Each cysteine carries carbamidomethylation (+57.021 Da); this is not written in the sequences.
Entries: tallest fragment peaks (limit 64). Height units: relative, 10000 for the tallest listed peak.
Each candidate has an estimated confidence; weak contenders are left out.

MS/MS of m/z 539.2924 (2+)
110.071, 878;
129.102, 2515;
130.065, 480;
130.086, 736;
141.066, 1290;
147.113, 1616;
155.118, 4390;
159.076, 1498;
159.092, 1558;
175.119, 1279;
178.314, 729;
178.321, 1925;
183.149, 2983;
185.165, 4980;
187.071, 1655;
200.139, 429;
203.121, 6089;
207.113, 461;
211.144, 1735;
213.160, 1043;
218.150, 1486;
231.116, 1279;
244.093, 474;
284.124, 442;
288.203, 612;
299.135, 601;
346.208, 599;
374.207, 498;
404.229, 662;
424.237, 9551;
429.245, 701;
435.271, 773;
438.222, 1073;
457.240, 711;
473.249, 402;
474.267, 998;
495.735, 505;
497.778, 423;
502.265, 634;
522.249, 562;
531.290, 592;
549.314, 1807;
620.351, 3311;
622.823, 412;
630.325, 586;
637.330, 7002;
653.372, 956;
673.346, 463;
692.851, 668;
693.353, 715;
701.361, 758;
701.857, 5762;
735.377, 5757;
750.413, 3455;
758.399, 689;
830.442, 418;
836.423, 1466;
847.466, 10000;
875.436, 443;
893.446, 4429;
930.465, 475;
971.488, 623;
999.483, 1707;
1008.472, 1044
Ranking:
#1 VMPLYQQAK, 0.99
Modifications: none; Chemical formula: C49H80N12O13S; Calculated mass: 1076.5689 Da; Cleavages seen: 7 of 8
Fragment ions: y7 at 847.466; y7^2+ at 424.237; y5 at 637.330; a2 at 203.121; y6 at 750.413; y1-H2O at 129.102; y1 at 147.113; y2 at 218.150; b2 at 231.116; y4 at 474.267; internal-PLYQQA at 701.361; y1-NH3 at 130.086; y4-NH3 at 457.240; internal-PLYQ at 502.265; y3 at 346.208; internal-PLYQQ at 630.325; internal-PLY at 374.207; y2-H2O at 200.139; y7-NH3 at 830.442
Further peaks fit a co-eluting peptide: ADGTDANFIR, charge 2, m/z 540.26; its peaks: y1 at 175.119; b2 at 187.071; b3 at 244.093; y2 at 288.203; y3 at 435.271; y4 at 549.314; y5 at 620.351; y6 at 735.377; y7 at 836.423; y8 at 893.446; y9 at 1008.472

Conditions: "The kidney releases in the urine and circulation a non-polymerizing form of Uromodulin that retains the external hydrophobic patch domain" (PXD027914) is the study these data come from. The sample: organism: Homo sapiens; method: Orbitrap Fusion Lumos, trypsin digest, EThcD. The proteins were cleaved with trypsin. The fragmentation method was HCD.